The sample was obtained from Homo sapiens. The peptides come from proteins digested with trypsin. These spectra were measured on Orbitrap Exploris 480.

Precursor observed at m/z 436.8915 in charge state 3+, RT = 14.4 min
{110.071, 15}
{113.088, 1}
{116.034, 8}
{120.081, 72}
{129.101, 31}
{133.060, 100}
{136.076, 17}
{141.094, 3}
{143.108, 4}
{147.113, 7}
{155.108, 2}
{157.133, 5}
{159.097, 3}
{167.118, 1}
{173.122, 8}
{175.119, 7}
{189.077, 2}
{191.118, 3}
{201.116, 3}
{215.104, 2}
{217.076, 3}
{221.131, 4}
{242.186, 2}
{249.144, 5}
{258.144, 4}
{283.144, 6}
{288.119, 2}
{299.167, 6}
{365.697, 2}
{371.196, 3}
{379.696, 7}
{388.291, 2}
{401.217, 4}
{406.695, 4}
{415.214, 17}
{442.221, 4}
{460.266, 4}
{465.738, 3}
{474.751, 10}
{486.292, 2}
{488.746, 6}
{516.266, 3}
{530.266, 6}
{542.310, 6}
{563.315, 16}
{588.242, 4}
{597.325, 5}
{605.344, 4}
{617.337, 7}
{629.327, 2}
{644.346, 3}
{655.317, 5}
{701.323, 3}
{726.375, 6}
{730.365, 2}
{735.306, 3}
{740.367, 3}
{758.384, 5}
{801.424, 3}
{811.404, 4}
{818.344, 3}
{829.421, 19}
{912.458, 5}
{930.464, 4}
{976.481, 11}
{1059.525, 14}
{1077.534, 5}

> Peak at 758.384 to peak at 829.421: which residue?
Delta = 71.037; match: alanine (A) (residue mass 71.037).

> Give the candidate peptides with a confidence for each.
- KLYHSEAFTVN, probability 99%

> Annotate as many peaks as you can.
110.07 = imm H, 116.03 = y1-17, 120.08 = imm F, 133.06 = y1, 136.08 = imm Y, 215.10 = y2-17, 242.19 = b2, 288.12 = int(SEA), 379.70 = b6^2, 406.70 = b7-17^2, 415.21 = b7^2, 488.75 = b8^2, 530.27 = b9-18^2, 542.31 = b4, 740.37 = b6-18, 758.38 = b6, 801.42 = a7, 811.40 = b7-18, 829.42 = b7, 976.48 = b8, 1059.53 = b9-18, 1077.53 = b9

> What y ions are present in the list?
y1.

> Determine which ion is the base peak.
The peak at m/z 133.060 is assigned to y1, which represents the last residue (N), charge 1+.

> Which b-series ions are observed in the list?
b2, b4, b6, b7, b8 and b9.

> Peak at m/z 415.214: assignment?
The identity of the m/z 415.214 peak is b7^2: the first 7 residues (KLYHSEA), charge 2+.